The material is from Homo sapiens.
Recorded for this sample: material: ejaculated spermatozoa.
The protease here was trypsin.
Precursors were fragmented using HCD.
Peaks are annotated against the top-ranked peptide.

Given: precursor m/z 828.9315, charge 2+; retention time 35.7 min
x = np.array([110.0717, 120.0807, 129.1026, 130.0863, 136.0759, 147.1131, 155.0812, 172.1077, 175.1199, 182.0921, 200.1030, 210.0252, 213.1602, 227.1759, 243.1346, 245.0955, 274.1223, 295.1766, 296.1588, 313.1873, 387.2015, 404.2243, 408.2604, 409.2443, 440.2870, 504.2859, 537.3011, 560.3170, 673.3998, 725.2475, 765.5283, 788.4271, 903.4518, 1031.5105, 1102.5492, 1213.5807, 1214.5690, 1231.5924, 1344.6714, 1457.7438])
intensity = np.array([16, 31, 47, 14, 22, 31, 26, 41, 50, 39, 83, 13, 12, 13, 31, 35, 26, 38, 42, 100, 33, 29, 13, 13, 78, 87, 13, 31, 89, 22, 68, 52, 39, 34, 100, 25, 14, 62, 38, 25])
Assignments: 175.1199 [y1 +R]; 404.2243 [y3 +TQ]; 560.3170 [y5 +GV]; 673.3998 [y6 +L]; 788.4271 [y7 +D]; 903.4518 [y8 +D]; 1031.5105 [y9 +Q]; 1102.5492 [y10 +A]; 1231.5924 [y11 +E]; 1344.6714 [y12 +L]; 200.1030 [b2 +QA]; 313.1873 [b3 +L]; 387.2015 [y3-NH3]; 1213.5807 [y11-H2O]; 1214.5690 [y11-NH3]; 182.0921 [b2-H2O]; 295.1766 [b3-H2O]; 296.1588 [b3-NH3]; 408.2604 [b4-H2O]; 409.2443 [b4-NH3]; 537.3011 [b5-H2O]; 172.1077 [a2]; 227.1759 [internal-LL]; 243.1346 [internal-LE]
ID: QALLEAQDDLGVTQR 99%
Formula: C69H117N21O26
Intensity explained: 65%
Bond coverage: 11 of 14
Protein match: Dynein axonemal heavy chain 1 (DNAH1, Q9P2D7)
Organism: Homo sapiens
Precursor neutral mass: 1655.848 Da
Stretches of unproven order: Q1-A2, G11-V12, T13-Q14